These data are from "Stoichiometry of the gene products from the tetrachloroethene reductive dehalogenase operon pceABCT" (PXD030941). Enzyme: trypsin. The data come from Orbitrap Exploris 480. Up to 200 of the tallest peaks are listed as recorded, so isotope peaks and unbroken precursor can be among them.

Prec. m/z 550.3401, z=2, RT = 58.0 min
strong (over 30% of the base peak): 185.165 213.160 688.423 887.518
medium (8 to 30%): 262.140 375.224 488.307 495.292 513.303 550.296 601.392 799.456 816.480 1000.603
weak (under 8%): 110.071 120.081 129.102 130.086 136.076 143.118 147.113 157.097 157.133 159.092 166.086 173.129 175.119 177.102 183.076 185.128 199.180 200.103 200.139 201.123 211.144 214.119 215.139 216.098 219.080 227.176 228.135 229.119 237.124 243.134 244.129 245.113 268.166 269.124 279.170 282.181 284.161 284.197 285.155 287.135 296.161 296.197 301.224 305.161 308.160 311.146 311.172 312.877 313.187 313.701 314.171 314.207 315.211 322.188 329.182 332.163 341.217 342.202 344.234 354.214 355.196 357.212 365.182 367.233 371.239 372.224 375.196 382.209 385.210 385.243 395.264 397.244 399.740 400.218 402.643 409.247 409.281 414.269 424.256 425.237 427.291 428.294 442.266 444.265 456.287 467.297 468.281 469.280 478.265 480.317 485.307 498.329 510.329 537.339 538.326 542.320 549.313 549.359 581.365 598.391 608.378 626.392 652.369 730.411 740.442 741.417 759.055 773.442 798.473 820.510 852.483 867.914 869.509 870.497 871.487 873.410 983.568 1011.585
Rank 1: VLAQSILIDK
Estimated probability: 0.99
Modifications: none | Chemical formula: C50H90N12O15 | Calculated mass: 1098.6649 Da | Explained intensity: 73% | Cleavages seen: 9 of 9 | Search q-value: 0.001 | Observed mass: 1098.666 Da | Order not shown by the fragments: none
Peak labels:
- 129.102: y1-H2O
- 130.086: y1-NH3
- 147.113: y1
- 157.133: internal LA-CO
- 173.129: internal SI-CO
- 185.128: internal LA
- 185.165: a2
- 199.180: internal IL-CO
- 200.103: internal AQ
- 201.123: internal SI
- 213.160: b2
- 216.098: internal QS
- 227.176: internal IL
- 229.119: internal ID
- 244.129: y2-H2O
- 245.113: y2-NH3
- 262.140: y2
- 269.124: internal AQS-H2O
- 284.197: b3
- 287.135: internal AQS
- 296.197: internal SIL-H2O
- 311.172: internal QSI-H2O
- 313.187: internal LAQ
- 314.207: internal SIL
- 315.211: internal SIL iso1
- 329.182: internal QSI
- 342.202: internal LID
- 357.212: y3-H2O
- 375.224: y3
- 399.740: y7-H2O^2+
- 400.218: internal LAQS
- 427.291: internal SILI
- 428.294: internal SILI iso1
- 442.266: internal QSIL
- 444.265: y8^2+
- 488.307: y4
- 601.392: y5
- 688.423: y6
- 798.473: y7-H2O
- 799.456: y7-NH3
- 816.480: y7
- 869.509: y8-H2O
- 870.497: y8-NH3
- 887.518: y8
- 983.568: y9-NH3
- 1000.603: y9